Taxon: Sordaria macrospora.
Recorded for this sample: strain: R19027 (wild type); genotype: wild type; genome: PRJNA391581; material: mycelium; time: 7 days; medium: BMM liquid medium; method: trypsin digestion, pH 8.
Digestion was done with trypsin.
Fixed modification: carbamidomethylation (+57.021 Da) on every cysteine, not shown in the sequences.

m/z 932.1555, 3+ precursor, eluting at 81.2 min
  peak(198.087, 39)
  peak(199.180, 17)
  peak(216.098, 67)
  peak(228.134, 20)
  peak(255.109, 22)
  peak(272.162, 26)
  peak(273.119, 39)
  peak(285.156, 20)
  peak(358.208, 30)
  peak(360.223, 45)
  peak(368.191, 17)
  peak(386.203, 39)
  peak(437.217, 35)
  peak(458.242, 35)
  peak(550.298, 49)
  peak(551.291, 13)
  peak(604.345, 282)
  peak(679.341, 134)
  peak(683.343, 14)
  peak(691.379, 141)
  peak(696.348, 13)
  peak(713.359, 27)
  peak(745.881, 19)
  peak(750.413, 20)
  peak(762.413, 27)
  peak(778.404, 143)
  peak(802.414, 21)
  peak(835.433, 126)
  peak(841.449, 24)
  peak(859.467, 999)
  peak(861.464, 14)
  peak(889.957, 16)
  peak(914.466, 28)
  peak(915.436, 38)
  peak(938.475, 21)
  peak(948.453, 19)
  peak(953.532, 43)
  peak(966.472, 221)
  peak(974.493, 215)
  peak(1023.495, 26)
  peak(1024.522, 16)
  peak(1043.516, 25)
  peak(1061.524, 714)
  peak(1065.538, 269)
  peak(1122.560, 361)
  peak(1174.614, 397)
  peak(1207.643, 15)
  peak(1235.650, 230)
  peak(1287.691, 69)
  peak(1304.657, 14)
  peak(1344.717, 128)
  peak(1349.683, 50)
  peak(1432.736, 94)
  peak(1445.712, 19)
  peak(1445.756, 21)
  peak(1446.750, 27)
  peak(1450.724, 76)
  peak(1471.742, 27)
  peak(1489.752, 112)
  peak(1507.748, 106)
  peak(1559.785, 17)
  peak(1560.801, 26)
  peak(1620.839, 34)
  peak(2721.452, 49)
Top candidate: VAEHLEVGMVGINTGLISDPASPFGGVK (99%)
Mods: none | Mass error: +2.7 ppm | Share of listed intensity explained: 92% | Cleavages seen: 20 of 27 | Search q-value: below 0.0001 | Protein match: Succinate-semialdehyde dehydrogenase (SMACR_00212, A0A8S9A7Z7) | Location: 477-504 | Species: Sordaria macrospora | Residues whose order the peaks leave open: V1-H4, P23-F24, G25-K28
Ion assignments: 859.467 (y9) | 1061.524 (y11) | 1174.614 (y12) | 1122.560 (b11) | 604.345 (y6) | 1065.538 (b10) | 1235.650 (b12) | 966.472 (b9) | 974.493 (y10) | 778.404 (b7) | 691.379 (y7) | 679.341 (b6) | 1344.717 (y14) | 835.433 (b8) | 1489.752 (b15-18) | 1507.748 (b15) | 1432.736 (b14-18) | 1450.724 (b14) | 1287.691 (y13) | 216.098 (internal NT) | 1349.683 (b13) | 550.298 (b5) | 360.223 (y4) | 386.203 (internal GINT) | 198.087 (internal NT-18) | 273.119 (internal NTG) | 437.217 (b4) | 458.242 (internal PFGGV) | 1620.839 (b16) | 762.413 (y8) | 1446.750 (y15 isotope) | 272.162 (a3) | 1043.516 (y11-18) | 841.449 (y9-18) | 255.109 (internal NTG-18) | 938.475 (a9) | 802.414 (b16-17^2+) | 1445.756 (y15) | 750.413 (a7) | 285.156 (internal GIN) | 228.134 (internal IN) | 948.453 (b9-18) | 1207.643 (a12)